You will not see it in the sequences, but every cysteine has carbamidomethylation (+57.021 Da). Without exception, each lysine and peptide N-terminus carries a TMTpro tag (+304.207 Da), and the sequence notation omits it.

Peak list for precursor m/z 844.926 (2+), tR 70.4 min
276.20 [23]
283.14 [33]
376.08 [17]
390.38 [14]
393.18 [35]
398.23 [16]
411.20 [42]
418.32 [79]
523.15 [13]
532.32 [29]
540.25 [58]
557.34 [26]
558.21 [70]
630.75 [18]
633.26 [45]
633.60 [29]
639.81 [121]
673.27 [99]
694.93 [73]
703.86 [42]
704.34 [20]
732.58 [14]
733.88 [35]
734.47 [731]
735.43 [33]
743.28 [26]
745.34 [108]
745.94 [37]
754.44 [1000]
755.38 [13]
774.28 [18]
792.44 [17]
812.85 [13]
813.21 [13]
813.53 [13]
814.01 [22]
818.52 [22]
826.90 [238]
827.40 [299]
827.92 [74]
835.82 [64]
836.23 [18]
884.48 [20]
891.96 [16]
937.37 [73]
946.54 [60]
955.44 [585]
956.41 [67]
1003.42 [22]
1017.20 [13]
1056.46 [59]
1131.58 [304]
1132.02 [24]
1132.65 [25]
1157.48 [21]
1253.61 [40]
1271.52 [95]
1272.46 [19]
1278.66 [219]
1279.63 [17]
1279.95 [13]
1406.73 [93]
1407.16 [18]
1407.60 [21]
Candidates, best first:
1) LNTTPDGQFQTY (99%)
Modifications: only the fixed ones; Observed mass: 1687.837 Da
Identified fragments: 283.14 is y2, 411.20 is y3, 558.21 is y4, 743.28 is y6, 955.44 is y8, 1056.46 is y9, 1157.48 is y10, 1271.52 is y11, 418.32 is b1, 532.32 is b2, 633.26 is b3, 734.47 is b4, 946.54 is b6, 1003.42 is b7, 1131.58 is b8, 1278.66 is b9, 1406.73 is b10, 393.18 is y3-H2O, 540.25 is y4-H2O, 937.37 is y8-H2O, 1253.61 is y11-H2O, 835.82 is precursor-H2O++, 735.43 is b4 M+1, 956.41 is y8 M+1, 1272.46 is y11 M+1, 1279.63 is b9 M+1

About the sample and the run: Sample organism: Streptomyces formicae. Conditions of this sample: material: whole-cell biomass; medium: SFM agar; time: 5 days growth. The enzyme used for digestion was trypsin. Instrument: Orbitrap Eclipse; fragmentation: CID. MS2 resolution: low (0.5 m/z tolerance).